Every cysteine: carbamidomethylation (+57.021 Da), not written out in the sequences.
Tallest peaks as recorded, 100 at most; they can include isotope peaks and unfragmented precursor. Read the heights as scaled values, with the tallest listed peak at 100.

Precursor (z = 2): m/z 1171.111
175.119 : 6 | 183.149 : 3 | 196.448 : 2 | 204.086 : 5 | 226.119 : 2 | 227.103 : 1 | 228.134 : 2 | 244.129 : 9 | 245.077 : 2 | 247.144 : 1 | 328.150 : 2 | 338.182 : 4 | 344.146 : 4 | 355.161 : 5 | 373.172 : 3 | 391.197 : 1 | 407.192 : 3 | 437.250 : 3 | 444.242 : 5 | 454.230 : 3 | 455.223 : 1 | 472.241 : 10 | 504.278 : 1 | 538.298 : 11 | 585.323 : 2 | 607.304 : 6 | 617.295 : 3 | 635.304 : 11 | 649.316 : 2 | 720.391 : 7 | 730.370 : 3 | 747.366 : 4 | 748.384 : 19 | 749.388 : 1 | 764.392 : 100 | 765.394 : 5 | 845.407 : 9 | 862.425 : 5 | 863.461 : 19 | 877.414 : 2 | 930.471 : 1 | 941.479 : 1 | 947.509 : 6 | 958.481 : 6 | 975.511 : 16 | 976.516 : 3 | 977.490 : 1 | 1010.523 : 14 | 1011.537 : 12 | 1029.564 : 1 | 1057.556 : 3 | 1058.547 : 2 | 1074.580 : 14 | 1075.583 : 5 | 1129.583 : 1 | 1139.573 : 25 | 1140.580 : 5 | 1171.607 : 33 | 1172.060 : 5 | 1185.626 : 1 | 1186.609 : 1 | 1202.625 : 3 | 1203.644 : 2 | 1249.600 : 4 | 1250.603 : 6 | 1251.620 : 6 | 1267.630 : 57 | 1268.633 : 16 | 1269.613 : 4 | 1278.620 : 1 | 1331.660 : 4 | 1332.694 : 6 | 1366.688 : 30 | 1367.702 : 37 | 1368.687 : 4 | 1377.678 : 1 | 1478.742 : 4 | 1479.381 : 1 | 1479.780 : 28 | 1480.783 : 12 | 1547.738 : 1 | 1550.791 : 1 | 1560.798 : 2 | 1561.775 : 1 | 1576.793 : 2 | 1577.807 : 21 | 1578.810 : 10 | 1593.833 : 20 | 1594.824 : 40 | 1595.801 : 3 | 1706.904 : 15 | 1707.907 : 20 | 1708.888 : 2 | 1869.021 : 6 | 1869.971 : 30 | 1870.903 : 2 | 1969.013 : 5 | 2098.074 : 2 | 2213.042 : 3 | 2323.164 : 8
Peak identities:
175.119 → y1
338.182 → y2
437.250 → y3
538.298 → y4
764.392 → y6
863.461 → y7
1010.523 → y8
1139.573 → y9
1267.630 → y10
1366.688 → y11
1479.780 → y12
1593.833 → y13
1706.904 → y14
1869.971 → y15
1969.013 → y16
2098.074 → y17
244.129 → b2
373.172 → b3
472.241 → b4
635.304 → b5
748.384 → b6
862.425 → b7
975.511 → b8
1074.580 → b9
1202.625 → b10
1331.660 → b11
1478.742 → b12
1577.807 → b13
747.366 → y6-NH3
1249.600 → y10-H2O
1250.603 → y10-NH3
1576.793 → y13-NH3
226.119 → b2-H2O
227.103 → b2-NH3
355.161 → b3-H2O
454.230 → b4-H2O
617.295 → b5-H2O
730.370 → b6-H2O
845.407 → b7-NH3
958.481 → b8-NH3
1057.556 → b9-NH3
1185.626 → b10-NH3
1560.798 → b13-NH3
444.242 → a4
607.304 → a5
720.391 → a6
228.134 → internal LN
245.077 → internal DE
247.144 → internal FV
328.150 → internal PET
344.146 → internal DEV
391.197 → internal YLN
504.278 → internal YLNL
749.388 → b6 iso1
765.394 → y6 iso1
976.516 → b8 iso1
1075.583 → b9 iso1
1140.580 → y9 iso1
1268.633 → y10 iso1
1367.702 → y11 iso1
1480.783 → y12 iso1
1578.810 → b13 iso1
1707.907 → y14 iso1
Leading candidate: KDEVYLNLVQEFVPETVYR [99%]
Modified residues: none; Monoisotopic mass: 2340.2002 Da; Matched intensity: 79%; Bonds covered: 16 of 18; Protein match: Protein kinase domain-containing protein (SMACR_04408, A0A8S8ZN98); Organism: Sordaria macrospora; Measured neutral mass: 2340.207 Da

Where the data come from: Species of origin: Sordaria macrospora. Sample details: strain: R19027 (wild type); genotype: wild type; genome: PRJNA391581; material: mycelium; time: 7 days; medium: BMM liquid medium; method: trypsin digestion, pH 8. The peptides result from digestion with trypsin.